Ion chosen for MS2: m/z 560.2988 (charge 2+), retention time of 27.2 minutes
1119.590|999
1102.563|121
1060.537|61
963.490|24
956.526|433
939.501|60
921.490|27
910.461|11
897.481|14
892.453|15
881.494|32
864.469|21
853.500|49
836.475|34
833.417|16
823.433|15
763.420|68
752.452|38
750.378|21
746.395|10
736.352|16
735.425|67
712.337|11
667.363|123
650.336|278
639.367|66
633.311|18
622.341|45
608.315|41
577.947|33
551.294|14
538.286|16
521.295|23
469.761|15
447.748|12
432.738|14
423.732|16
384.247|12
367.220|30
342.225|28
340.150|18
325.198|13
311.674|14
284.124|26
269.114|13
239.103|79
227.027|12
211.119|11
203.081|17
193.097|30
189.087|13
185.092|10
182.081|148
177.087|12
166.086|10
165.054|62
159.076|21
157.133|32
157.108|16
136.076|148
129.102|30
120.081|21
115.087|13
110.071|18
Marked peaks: 136.076: immonium Y, 182.081: y1, 211.119: b2-NH3, 239.103: y2, 284.124: int PGE, 325.198: int ARP, 340.150: y3, 367.220: b3-NH3, 384.247: b3, 432.738: b8-NH3++, 469.761: b9++, 521.295: b5-NH3, 551.294: parent-H2O++, 639.367: a6, 650.336: b6-NH3, 667.363: b6, 736.352: y7, 763.420: b7-NH3, 853.500: a8, 864.469: b8-NH3, 881.494: b8, 892.453: y8, 921.490: b9-NH3, 963.490: y9, 1119.590: parent
Peptide: RARPGEITGY, 99%
Modified residues: none
Formula: C48H78N16O15
Monoisotopic mass: 1118.5833 Da
Error: -0.2 ppm
Share of listed intensity explained: 61%
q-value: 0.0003
Protein match: Myeloid-associated differentiation marker (MYADM, Q96S97)
Taxon: Homo sapiens
Neutral mass: 1118.583 Da
Residues the ladder does not order: P4-E6

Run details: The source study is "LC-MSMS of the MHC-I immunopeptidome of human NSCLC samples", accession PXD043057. Sample: Homo sapiens. Experimental condition: material: lung tumor tissue; clinical group: non-small cell lung carcinoma; extract: MHC class I immunoprecipitation (W6/32), eluted peptides. No protease step here; the peptides were measured undigested. What were the spectra measured on? orbitrap.